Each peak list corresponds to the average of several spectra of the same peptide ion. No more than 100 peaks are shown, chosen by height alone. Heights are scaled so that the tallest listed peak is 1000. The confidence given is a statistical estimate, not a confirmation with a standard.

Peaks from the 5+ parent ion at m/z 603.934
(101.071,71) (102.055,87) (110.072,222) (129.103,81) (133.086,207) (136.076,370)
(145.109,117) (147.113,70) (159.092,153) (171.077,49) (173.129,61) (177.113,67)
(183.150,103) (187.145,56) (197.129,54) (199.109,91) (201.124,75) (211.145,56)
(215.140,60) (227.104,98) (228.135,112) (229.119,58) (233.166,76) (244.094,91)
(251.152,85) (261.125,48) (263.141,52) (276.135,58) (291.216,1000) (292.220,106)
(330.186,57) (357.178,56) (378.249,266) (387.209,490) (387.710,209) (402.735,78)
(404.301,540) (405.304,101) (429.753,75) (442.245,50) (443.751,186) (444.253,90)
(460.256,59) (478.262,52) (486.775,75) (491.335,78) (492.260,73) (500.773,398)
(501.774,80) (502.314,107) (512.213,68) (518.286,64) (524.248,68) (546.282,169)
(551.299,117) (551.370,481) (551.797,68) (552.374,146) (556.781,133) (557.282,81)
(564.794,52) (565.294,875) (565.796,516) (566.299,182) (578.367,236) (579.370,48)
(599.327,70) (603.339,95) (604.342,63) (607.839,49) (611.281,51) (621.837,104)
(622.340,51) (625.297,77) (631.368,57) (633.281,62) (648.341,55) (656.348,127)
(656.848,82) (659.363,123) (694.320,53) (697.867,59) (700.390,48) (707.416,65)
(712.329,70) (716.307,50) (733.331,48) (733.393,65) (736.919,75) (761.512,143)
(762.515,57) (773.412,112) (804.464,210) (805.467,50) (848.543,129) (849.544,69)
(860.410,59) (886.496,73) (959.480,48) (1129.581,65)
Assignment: [iTRAQ4plex]-YTHLNLNEISTLTSGEHLSPIFLK[iTRAQ4plex] (confidence 99%)
Mods: an iTRAQ 4-plex tag on the N-terminus and an iTRAQ 4-plex tag on K24; Formula: C132[13C]6H219N33[15N]2O40; Calculated mass: 3014.6321 Da; Intensity explained: 68%; Backbone bonds with an ion: 13 of 23
Fragment assignments:
m/z 102.055: E immonium
m/z 110.072: H immonium
m/z 136.076: Y immonium
m/z 145.109: whole tag
m/z 173.129: int(IS-CO)
m/z 183.150: int(PI-CO)
m/z 187.145: int(TL-CO)
m/z 197.129: int(TL-H2O)
m/z 201.124: int(IS)
m/z 211.145: int(PI)
m/z 215.140: int(TL)
m/z 228.135: int(LN)
m/z 244.094: int(NE)
m/z 251.152: int(HL)
m/z 291.216: y1
m/z 292.220: y1 13C
m/z 330.186: b4++
m/z 357.178: int(LNE)
m/z 387.209: b5++
m/z 387.710: b5++ 13C
m/z 404.301: y2
m/z 405.304: y2 13C
m/z 443.751: b6++
m/z 444.253: b6++ 13C
m/z 492.260: b7-NH3++
m/z 500.773: b7++
m/z 518.286: a3
m/z 546.282: b3
m/z 551.370: y3
m/z 552.374: y3 13C
m/z 556.781: b8-NH3++
m/z 557.282: b8-NH3++ 13C
m/z 565.294: b8++
m/z 565.796: b8++ 13C
m/z 566.299: b8++ 13C2
m/z 621.837: b9++
m/z 622.340: b9++ 13C
m/z 631.368: a4
m/z 656.348: b10-H2O++
m/z 656.848: b10-H2O++ 13C
m/z 659.363: b4
m/z 736.919: y12++
m/z 761.512: y5
m/z 762.515: y5 13C
m/z 773.412: b5
m/z 848.543: y6
m/z 849.544: y6 13C
m/z 886.496: b6
m/z 1129.581: b8

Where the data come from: The sample originates from Plasmodium falciparum. Dissociation method: HCD.